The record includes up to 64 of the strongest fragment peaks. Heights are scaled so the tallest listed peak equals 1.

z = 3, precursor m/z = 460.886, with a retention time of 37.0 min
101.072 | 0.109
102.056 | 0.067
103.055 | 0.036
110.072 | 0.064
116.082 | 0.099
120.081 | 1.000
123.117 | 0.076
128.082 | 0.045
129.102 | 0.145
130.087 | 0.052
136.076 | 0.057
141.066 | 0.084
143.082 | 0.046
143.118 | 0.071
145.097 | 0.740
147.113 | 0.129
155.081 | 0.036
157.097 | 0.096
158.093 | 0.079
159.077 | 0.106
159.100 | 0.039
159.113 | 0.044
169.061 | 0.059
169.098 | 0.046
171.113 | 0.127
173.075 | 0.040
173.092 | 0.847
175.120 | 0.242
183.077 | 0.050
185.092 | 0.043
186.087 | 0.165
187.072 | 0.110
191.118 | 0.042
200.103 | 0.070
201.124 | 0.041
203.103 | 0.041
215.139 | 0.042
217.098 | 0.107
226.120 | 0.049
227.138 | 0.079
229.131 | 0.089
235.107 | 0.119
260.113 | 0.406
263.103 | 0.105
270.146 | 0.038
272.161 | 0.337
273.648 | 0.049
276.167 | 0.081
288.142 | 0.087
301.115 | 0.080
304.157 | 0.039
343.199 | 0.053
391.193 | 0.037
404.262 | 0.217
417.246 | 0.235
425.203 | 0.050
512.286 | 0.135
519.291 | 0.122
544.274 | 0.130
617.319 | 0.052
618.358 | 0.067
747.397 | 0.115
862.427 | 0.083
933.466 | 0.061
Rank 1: FDANADEVDTRK
Est. probability: 99%
Molecular formula: C57H89N17O23
Explained intensity: 29%
Bond coverage: 8 of 11
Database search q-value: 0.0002
From protein: NADH dehydrogenase [ubiquinone] 1 beta subcomplex subunit 9 (C16A3.5, Q18036)
Position in protein: 51-62
Order not fixed by the main ion series: F1-D2, A3-N4, T10-R11
Peak assignments:
* 120.081 = imm. F
* 404.262 = y3
* 129.102 = y1-H2O
* 147.113 = y1
* 519.291 = y4
* 235.107 = a2
* 747.397 = y6
* 263.103 = b2
* 862.427 = y7
* 301.115 = int DAN
* 618.358 = y5
* 102.056 = imm. E
* 933.466 = y8
* 130.087 = y1-NH3

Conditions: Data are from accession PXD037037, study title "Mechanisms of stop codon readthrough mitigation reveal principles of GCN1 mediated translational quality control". The study covers Caenorhabditis elegans and Homo sapiens. The proteins were cleaved with trypsin. Measured on Q Exactive HF (HCD).